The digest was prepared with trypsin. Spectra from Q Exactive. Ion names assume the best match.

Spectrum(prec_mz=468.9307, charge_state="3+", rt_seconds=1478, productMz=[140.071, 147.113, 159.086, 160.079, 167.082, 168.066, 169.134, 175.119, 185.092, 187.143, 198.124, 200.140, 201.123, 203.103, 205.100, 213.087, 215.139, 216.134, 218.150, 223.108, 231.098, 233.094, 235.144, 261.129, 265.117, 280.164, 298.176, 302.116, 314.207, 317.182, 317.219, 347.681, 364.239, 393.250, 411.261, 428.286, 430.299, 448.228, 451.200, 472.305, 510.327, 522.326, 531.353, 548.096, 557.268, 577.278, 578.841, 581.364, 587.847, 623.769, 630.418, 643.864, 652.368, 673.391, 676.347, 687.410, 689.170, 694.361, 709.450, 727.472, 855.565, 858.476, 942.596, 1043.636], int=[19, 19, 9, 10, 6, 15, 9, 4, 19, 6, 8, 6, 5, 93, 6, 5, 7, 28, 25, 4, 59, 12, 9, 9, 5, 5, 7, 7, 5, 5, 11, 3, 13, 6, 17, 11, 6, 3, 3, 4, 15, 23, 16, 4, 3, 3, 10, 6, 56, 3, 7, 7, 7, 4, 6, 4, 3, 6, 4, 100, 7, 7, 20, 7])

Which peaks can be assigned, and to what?
147.113  y1 +K
218.150  y2 +A
317.219  y3 +V
430.299  y4 +L
531.353  y5 +T
630.418  y6 +V
727.472  y7 +P
364.239  y7²⁺
855.565  y8 +K
428.286  y8²⁺
942.596  y9 +S
1043.636  y10 +T
522.326  y10²⁺
587.847  y11²⁺ +M
652.368  y12²⁺ +E
231.098  b2 +TE
200.140  y2-H2O
201.123  y2-NH3
578.841  y11-H2O²⁺
213.087  b2-H2O
203.103  a2
187.143  internal-TL-CO
198.124  internal-SK-H2O
205.100  internal-MT-CO
215.139  internal-TL
216.134  internal-SK
233.094  internal-MT
280.164  internal-PVT-H2O
298.176  internal-PVT
314.207  internal-VTL
317.182  internal-TSK
411.261  internal-PVTL
510.327  internal-PVTLV
581.364  internal-PVTLVA

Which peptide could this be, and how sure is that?
TEMTSKPVTLVAK
Est. probability: 99%

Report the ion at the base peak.
The m/z 727.472 peak is y7, meaning the last 7 residues (PVTLVAK), charge 1+.

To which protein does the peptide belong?
TPR5 (At1g56440, A0A178WG02), residues 232 to 244 (other genes whose proteins hold it: 3).

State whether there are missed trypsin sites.
No missed cleavages.